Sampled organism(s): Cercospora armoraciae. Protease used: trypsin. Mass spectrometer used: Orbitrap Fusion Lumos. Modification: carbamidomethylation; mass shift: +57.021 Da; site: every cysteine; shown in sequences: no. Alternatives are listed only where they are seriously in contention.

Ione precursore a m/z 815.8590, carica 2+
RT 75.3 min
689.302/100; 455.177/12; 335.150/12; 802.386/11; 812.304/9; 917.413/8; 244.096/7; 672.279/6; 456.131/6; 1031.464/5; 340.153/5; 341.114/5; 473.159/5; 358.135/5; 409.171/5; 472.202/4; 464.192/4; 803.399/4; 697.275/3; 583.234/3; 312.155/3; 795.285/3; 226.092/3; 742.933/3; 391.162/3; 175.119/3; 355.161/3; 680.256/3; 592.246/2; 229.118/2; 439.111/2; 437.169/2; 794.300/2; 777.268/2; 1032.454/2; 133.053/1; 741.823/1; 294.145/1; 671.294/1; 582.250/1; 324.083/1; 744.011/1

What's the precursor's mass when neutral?
First m/z − 1.00728, then × 2: 1629.703 Da.

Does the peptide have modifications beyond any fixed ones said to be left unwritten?
None to report.

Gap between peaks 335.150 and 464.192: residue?
Gap of 129.042 observed, consistent with residue mass 129.043 for glutamate (E).

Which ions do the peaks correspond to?
175.119 y1 +R, 335.150 y2 +C, 464.192 y3 +E, 592.246 y4 +Q, 689.302 y5 +P, 802.386 y6 +I, 917.413 y7 +D, 1031.464 y8 +N, 244.096 b2 +QD, 472.202 b4 +LD, 671.294 y5-H2O, 672.279 y5-NH3, 340.153 b3-NH3, 455.177 b4-NH3, 582.250 b5-H2O, 583.234 b5-NH3, 697.275 b6-NH3, 812.304 b7-NH3, 229.118 DL internal, 355.161 PQE internal, 358.135 DQN internal, 473.159 DQND internal

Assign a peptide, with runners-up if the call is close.
QDLDQNDIPQECR
Estimated confidence: firm
Alternatives: none

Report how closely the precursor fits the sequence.
The calculated value is m/z 815.8599, and the resulting error is -1.1 ppm.

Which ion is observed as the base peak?
The ion y5 accounts for m/z 689.302: the last 5 residues (PQECR), charge 1+.